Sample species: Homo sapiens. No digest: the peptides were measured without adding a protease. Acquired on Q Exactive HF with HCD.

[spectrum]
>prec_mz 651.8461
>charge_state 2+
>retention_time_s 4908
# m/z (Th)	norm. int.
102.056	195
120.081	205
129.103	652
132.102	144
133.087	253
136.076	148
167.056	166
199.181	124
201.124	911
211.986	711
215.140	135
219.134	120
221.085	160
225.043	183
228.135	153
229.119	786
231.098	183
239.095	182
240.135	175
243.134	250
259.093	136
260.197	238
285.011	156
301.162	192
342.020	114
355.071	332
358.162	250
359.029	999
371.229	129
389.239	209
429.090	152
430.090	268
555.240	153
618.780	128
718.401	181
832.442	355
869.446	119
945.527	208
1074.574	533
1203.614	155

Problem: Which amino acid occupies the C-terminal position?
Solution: L/I = leucine or isoleucine.

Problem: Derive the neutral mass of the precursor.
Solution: Taking the proton mass 1.00728 off the m/z and then multiplying by 2 gives 1301.678 Da.

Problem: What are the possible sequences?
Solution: VEELNSEIEKL (confidence 99%)

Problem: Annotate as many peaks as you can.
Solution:
201.124: a2
229.119: b2
1074.574: y9
832.442: y7
358.162: b3
260.197: y2
389.239: y3
945.527: y8
102.056: immonium E
718.401: y6
1203.614: y10
132.102: y1
371.229: y3-18

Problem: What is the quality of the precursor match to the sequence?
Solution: The mass error is +4.7 ppm, as the calculated m/z is 651.8430.

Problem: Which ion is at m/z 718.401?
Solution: The peak at m/z 718.401 belongs to y6, i.e. the last 6 residues (SEIEKL), charge 1+.

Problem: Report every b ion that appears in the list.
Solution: b2 and b3.

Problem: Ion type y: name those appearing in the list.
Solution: y1, y2, y3, y6, y7, y8, y9 and y10.